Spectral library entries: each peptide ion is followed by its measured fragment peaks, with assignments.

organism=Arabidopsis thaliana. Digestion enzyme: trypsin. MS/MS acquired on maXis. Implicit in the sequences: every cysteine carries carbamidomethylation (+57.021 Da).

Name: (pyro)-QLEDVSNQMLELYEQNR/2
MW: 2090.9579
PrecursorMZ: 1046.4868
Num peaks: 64
312.185 27
339.166 68
375.230 26
383.231 26
401.240 28
402.245 54
406.198 33 internal-ELY
417.215 30 y3
428.208 23
443.159 29
469.188 34 b4
515.284 98
527.258 35
536.317 27
540.266 49 a5
543.265 27
546.272 78 y4
568.260 85 b5
584.333 32
610.319 37
614.362 27
634.279 26
659.380 26
694.340 52
697.423 98
704.832 28
709.323 99 y5
787.851 47
804.396 39 y6-H2O
821.371 25
822.416 63 y6
833.761 28
835.400 35
853.344 30
863.394 36
885.430 35
897.392 80 b8
904.416 52
905.536 32
951.455 52 y7
952.437 28
971.489 28
996.446 27
1029.433 27
1036.503 32
1038.533 39
1048.594 26
1048.987 33
1050.031 36
1064.543 55 y8
1101.573 47
1144.568 24
1181.626 34
1200.619 47
1232.618 34
1252.563 35 b11-H2O
1275.693 35
1292.638 25
1399.664 40
1400.665 100
1445.790 34
1447.733 33
1524.707 88 y12
1553.752 43
Conf.: secure, 99%

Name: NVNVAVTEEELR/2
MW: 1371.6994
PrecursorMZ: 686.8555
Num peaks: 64
214.118 9 b2
228.133 14
244.090 15
244.129 11
252.133 9
262.146 11
285.121 10
289.112 11
299.167 9
301.186 9
303.132 11
328.161 23 b3
343.162 19
356.174 9
361.218 21
393.211 9
395.201 9
397.202 11
399.235 10 y3-H2O
406.192 9
411.178 12
427.180 9
427.229 11 b4
435.222 9
461.251 11
478.226 11
490.263 14
514.225 15
533.748 10
559.248 11
570.330 9
575.285 10
603.289 11
615.334 9
627.318 25
631.328 11
654.319 11
659.313 11
675.330 16 y5
684.303 15
684.365 49
689.317 20
689.395 34
690.345 10
696.303 21
701.317 19
736.399 12
740.376 11
752.848 14
770.361 13
776.375 41 y6
799.380 12
807.432 9
837.394 9
875.446 31 y7
911.436 15
931.433 9
933.448 12
946.485 100 y8
1030.613 13
1045.558 9 y9
1076.445 10
1154.516 13
1159.595 58 y10
Conf.: secure, 99%

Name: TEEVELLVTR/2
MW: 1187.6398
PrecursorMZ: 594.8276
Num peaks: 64
203.102 9 a2
209.092 9
216.097 11
226.118 18
244.097 11
252.134 11
270.145 24
275.208 24
292.129 10
297.158 9
310.143 12
310.213 9
316.165 11
327.204 12
333.170 13
340.153 17
341.183 34
348.123 10
359.164 12
360.139 13 b3
364.147 9
374.233 13
381.174 19
383.222 14
388.152 12
390.235 23
394.206 11
398.241 10
403.196 16
412.219 29
420.223 20
449.201 27
454.269 9
470.261 10
485.235 15
488.321 23 y4
503.320 16
520.241 16
521.272 16
523.252 16
525.302 16
560.337 53
567.233 9
577.299 12
592.317 16
601.401 20 y5
655.308 9
707.341 15
723.402 43
725.414 10
730.443 49 y6
771.311 9
772.374 17
794.442 100
814.446 14
829.509 32 y7
893.411 20
907.523 44
958.557 54 y8
978.560 37
1016.536 9
1022.443 9
1049.599 26
1120.633 36
Conf.: secure, 99%